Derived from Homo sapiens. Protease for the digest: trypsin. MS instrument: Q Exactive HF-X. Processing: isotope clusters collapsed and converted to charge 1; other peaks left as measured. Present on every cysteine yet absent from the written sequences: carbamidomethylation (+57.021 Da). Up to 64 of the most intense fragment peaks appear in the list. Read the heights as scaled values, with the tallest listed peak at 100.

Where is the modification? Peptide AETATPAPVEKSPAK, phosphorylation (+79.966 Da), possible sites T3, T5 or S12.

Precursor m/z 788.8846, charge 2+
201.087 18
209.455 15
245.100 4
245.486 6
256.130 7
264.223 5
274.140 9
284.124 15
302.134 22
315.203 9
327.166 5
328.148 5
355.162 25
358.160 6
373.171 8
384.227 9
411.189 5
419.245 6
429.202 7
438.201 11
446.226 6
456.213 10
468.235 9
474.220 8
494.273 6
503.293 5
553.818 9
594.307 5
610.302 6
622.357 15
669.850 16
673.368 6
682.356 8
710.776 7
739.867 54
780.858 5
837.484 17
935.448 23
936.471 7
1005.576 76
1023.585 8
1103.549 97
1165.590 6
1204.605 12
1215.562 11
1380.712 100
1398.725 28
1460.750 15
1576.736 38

site: S12 | peptide: AETATPAPVEKS[+79.9663]PAK. S12 fits y8++ at 468.235, y8 at 935.448 and y10 at 1103.549; the alternative, T5, fails to. Judged by b3 at 302.134, y8 at 935.448 and y10 at 1103.549, the fit is to S12 and not to T3.

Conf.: firm
Matched peaks: {"y10": 1103.549, "y10-H3PO4": 1005.576, "b4-H2O": 355.162, "y8": 935.448, "b3": 302.134, "b2": 201.087, "y8-H3PO4": 837.484, "int PAPVEK": 622.357, "b3-H2O": 284.124, "y11": 1204.605, "b5-H2O": 456.213, "y4-H3PO4": 384.227, "y3": 315.203, "a3": 274.140, "y8++": 468.235, "y11-H3PO4++": 553.818, "b4": 373.171, "b5": 474.220, "y5": 610.302, "y8-H3PO4++": 419.245, "a5": 446.226, "y7-NH3++": 411.189, "y10-H3PO4++": 503.293}